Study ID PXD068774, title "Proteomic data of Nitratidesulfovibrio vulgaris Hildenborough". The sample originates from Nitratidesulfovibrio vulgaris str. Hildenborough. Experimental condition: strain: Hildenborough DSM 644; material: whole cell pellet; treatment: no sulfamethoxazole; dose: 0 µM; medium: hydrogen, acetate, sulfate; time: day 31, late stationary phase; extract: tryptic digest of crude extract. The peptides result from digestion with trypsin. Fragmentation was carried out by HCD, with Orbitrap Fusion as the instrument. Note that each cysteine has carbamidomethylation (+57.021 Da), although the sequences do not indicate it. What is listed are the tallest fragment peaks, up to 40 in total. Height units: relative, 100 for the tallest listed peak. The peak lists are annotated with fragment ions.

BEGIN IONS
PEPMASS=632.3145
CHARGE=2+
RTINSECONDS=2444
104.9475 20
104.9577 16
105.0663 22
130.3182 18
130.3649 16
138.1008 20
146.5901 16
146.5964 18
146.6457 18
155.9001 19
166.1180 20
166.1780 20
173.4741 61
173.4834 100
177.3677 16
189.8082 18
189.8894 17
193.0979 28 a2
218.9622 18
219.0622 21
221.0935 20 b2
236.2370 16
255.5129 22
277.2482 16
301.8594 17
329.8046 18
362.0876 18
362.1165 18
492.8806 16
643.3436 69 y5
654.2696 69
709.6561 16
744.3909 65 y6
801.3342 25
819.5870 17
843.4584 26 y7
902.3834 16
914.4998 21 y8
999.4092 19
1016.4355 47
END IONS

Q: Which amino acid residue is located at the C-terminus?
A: The residue is arginine (R).

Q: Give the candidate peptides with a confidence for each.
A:
1. GYEAVTPEELR (prob. 99%)
Likely also present: SCNTFFCDGR, charge 2, m/z 632.25; its peaks: 362.1165 is b3, 654.2696 is y5, 801.3342 is y6, 902.3834 is y7, 1016.4355 is y8